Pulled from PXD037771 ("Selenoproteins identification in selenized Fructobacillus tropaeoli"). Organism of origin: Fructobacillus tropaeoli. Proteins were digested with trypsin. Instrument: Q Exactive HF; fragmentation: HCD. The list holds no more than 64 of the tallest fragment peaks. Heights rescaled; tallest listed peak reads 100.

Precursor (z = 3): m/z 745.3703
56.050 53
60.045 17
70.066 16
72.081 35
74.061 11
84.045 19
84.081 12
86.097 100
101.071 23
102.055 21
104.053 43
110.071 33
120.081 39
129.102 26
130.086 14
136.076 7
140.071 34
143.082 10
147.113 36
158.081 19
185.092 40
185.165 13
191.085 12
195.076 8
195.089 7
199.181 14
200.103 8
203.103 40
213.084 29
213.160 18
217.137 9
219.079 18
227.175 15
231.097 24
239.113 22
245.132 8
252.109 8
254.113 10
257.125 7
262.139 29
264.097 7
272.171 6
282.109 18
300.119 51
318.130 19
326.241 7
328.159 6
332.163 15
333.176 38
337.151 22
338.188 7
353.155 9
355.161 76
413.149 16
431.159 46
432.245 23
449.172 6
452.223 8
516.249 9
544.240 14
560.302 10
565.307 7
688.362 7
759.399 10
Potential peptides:
1) ETSMIIVTHNMAFAQQVADK (prob. 0.99)
PTMs: none; Theoretical neutral mass: 2233.0871 Da; Mass error: +0.9 ppm; Matched intensity: 72%; Bonds covered: 10 of 19; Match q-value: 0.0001; Protein: ATPase component (GlnQ) (FTRO_0041370, A0A3F3H1J5); Location: 190-209; Observed mass: 2233.089 Da
Ions assigned:
m/z 60.05: immonium S
m/z 72.08: immonium V
m/z 74.06: y1^2
m/z 84.05: immonium E-H2O
m/z 84.08: immonium K-NH3
m/z 86.10: immonium L/I
m/z 101.07: immonium Q
m/z 102.06: a1
m/z 104.05: immonium M
m/z 110.07: immonium H
m/z 120.08: immonium F
m/z 129.10: y1-H2O
m/z 130.09: y1-NH3
m/z 147.11: y1
m/z 185.17: int(IV-CO)
m/z 191.09: int(SM-CO)
m/z 199.18: int(II-CO)
m/z 200.10: int(AQ)
m/z 203.10: a2
m/z 213.08: b2-H2O
m/z 213.16: int(IV)
m/z 217.14: int(MI-CO)
m/z 219.08: int(SM)
m/z 227.18: int(II)
m/z 231.10: b2
m/z 239.11: int(TH)
m/z 245.13: int(MI)
m/z 252.11: int(HN)
m/z 257.13: int(QQ)
m/z 262.14: y2
m/z 300.12: b3-H2O
m/z 318.13: b3
m/z 326.24: int(IIV)
m/z 328.16: int(AQQ)
m/z 332.16: int(SMI)
m/z 333.18: y3
m/z 353.16: int(THN)
m/z 431.16: b4-H2O
m/z 432.25: y4
m/z 449.17: b4
m/z 452.22: int(VTHN)
m/z 544.24: b5-H2O
m/z 560.30: y5
m/z 688.36: y6
m/z 759.40: y7